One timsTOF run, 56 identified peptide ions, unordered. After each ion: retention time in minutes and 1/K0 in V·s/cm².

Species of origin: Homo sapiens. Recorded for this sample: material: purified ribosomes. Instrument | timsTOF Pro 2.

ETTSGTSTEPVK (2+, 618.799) RT 13.0 min; 1/K0 = 0.859
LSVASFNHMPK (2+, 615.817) RT 49.9 min; 1/K0 = 0.957
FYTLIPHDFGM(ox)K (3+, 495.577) RT 71.7 min; 1/K0 = 0.803
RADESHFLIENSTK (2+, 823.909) RT 32.0 min; 1/K0 = 1.027
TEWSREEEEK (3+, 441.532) RT 14.1 min; 1/K0 = 0.704
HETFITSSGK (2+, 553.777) RT 18.3 min; 1/K0 = 0.869
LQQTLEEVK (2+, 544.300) RT 32.1 min; 1/K0 = 0.878
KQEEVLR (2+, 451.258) RT 10.3 min; 1/K0 = 0.774
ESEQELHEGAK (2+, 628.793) RT 9.7 min; 1/K0 = 0.928
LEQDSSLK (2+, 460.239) RT 14.8 min; 1/K0 = 0.789
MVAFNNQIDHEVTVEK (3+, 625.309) RT 56.7 min; 1/K0 = 0.854
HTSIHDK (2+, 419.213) RT 0.2 min; 1/K0 = 0.741
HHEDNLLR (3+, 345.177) RT 11.9 min; 1/K0 = 0.696
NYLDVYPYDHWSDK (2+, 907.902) RT 70.3 min; 1/K0 = 1.111
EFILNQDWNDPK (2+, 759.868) RT 73.6 min; 1/K0 = 1.029
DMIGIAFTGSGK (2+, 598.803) RT 74.6 min; 1/K0 = 0.907
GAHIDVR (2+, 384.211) RT 12.2 min; 1/K0 = 0.770
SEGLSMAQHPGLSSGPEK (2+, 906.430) RT 40.4 min; 1/K0 = 1.124
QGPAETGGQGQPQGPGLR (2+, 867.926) RT 28.6 min; 1/K0 = 1.019
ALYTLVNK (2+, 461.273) RT 47.7 min; 1/K0 = 0.803
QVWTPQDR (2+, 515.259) RT 31.8 min; 1/K0 = 0.827
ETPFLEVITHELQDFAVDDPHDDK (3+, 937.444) RT 104.7 min; 1/K0 = 1.117
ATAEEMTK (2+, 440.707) RT 10.4 min; 1/K0 = 0.755
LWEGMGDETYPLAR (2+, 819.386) RT 76.6 min; 1/K0 = 1.054
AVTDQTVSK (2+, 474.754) RT 12.3 min; 1/K0 = 0.775
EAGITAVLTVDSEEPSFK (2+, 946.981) RT 85.3 min; 1/K0 = 1.128
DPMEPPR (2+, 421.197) RT 22.8 min; 1/K0 = 0.821
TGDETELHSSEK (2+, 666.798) RT 10.0 min; 1/K0 = 0.953
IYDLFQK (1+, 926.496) RT 75.3 min; 1/K0 = 1.075
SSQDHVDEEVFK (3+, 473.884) RT 31.1 min; 1/K0 = 0.792
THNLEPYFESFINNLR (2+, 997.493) RT 97.1 min; 1/K0 = 1.156
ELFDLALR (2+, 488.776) RT 84.9 min; 1/K0 = 0.830
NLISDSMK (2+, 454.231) RT 39.7 min; 1/K0 = 0.811
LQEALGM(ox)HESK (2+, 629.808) RT 15.5 min; 1/K0 = 0.957
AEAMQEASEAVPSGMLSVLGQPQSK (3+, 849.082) RT 91.1 min; 1/K0 = 1.096
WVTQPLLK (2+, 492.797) RT 61.8 min; 1/K0 = 0.830
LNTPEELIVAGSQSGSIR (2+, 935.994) RT 76.2 min; 1/K0 = 1.117
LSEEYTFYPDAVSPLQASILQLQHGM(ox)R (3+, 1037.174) RT 103.5 min; 1/K0 = 1.191
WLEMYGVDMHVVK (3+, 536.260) RT 79.2 min; 1/K0 = 0.834
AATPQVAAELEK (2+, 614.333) RT 45.2 min; 1/K0 = 0.930
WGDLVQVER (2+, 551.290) RT 58.3 min; 1/K0 = 0.855
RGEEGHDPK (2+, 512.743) RT 0.5 min; 1/K0 = 0.805
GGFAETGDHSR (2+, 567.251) RT 11.0 min; 1/K0 = 0.862
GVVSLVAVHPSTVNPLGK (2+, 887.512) RT 74.2 min; 1/K0 = 1.179
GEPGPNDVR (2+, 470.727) RT 15.8 min; 1/K0 = 0.794
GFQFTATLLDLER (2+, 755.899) RT 103.3 min; 1/K0 = 1.016
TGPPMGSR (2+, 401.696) RT 14.0 min; 1/K0 = 0.724
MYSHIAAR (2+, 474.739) RT 15.1 min; 1/K0 = 0.834
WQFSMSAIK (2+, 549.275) RT 74.8 min; 1/K0 = 0.861
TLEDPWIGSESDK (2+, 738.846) RT 60.9 min; 1/K0 = 0.974
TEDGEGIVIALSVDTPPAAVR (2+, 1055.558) RT 94.2 min; 1/K0 = 1.200
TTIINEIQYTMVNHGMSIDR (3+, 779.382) RT 91.9 min; 1/K0 = 0.999
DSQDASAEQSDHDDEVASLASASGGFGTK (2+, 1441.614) RT 61.2 min; 1/K0 = 1.351
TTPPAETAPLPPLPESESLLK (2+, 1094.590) RT 92.0 min; 1/K0 = 1.214
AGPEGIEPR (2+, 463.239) RT 23.8 min; 1/K0 = 0.795
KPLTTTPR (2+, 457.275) RT 10.3 min; 1/K0 = 0.820